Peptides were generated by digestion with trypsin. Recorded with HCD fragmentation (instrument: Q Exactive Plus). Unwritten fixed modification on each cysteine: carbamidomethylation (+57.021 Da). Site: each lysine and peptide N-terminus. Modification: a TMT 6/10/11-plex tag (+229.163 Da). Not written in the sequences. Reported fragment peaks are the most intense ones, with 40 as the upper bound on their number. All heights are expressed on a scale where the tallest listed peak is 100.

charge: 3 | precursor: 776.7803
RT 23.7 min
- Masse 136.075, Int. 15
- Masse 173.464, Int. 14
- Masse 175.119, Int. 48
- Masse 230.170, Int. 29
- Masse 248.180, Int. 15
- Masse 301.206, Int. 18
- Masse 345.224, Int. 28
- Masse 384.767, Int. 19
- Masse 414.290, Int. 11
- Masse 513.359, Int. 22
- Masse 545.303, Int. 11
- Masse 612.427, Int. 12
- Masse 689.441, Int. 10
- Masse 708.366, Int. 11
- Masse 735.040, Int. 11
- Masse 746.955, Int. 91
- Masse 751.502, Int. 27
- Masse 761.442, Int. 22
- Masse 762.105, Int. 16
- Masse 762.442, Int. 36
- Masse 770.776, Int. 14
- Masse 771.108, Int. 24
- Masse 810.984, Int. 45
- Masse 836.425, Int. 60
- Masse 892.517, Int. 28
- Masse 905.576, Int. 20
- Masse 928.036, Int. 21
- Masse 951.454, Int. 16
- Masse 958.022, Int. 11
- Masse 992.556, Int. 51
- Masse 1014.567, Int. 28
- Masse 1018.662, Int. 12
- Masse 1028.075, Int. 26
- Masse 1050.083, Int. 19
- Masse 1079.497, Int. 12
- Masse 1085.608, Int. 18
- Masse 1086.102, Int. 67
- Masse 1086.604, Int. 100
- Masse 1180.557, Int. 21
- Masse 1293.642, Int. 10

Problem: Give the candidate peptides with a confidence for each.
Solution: ALVVRPGLLTQDQYAEAVR (prob. 99%)

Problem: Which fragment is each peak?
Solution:
ion	m/z
y(1)	175.119
y(3)	345.224
y(5)	545.303
y(6)	708.366
y(7)	836.425
y(8)	951.454
y(10)	1180.557
y(11)	1293.642
y(17)²⁺	958.022
y(18)²⁺	1014.567
b(1)	301.206
b(2)	414.290
b(3)	513.359
b(4)	612.427
b(5)²⁺	384.767
b(11)²⁺	689.441
b(12)²⁺	746.955
b(13)²⁺	810.984
b(14)²⁺	892.517
b(15)²⁺	928.036
b(16)²⁺	992.556
b(17)²⁺	1028.075
b(5)-NH3	751.502
b(7)-NH3	905.576
b(8)-NH3	1018.662
precursor-H2O³⁺	770.776
precursor-NH3³⁺	771.108
immonium Y	136.075
cleaved tag	230.170